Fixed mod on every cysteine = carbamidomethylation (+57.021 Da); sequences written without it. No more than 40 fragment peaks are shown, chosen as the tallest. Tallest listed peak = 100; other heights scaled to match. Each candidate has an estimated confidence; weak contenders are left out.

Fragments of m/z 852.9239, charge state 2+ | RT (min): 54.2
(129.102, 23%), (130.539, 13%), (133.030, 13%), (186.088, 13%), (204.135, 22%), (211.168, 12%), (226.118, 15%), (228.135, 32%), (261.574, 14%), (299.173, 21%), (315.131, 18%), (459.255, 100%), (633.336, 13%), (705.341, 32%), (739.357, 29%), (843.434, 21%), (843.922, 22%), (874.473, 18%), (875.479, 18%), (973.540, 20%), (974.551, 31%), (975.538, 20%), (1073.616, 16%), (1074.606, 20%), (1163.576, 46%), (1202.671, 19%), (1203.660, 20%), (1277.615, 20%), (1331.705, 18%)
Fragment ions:
  204.14 y2+ +GK
  459.26 y5+ +PSA
  1163.58 y11+
  1277.62 y12+ +N
  739.36 y14++ +AE
  228.14 b2+ +IN
  299.17 b3+ +A
  129.10 y1-H2O+
  843.92 precursor-H2O++
  186.09 NA internal
  315.13 NAE internal
  705.34 PSKNFM internal
Possible identities:
1. INAENPSKNFMPSAGK	90%
PTMs: none; Elemental formula: C73H117N21O24S; Precursor mass error: +1.8 ppm; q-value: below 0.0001; Source protein: Biotin carboxylase (BATR1942_10485, A0ABN3ZAQ7); Observed mass: 1703.833 Da

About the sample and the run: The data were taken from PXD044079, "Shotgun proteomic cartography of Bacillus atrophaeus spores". The sample under study is from Bacillus atrophaeus ATCC 9372. Sample details: strain: ATCC 9372; material: spores; extract: SDS-PAGE single band, trypsin digest. Proteins were digested with trypsin. Instrument of acquisition: Q Exactive HF.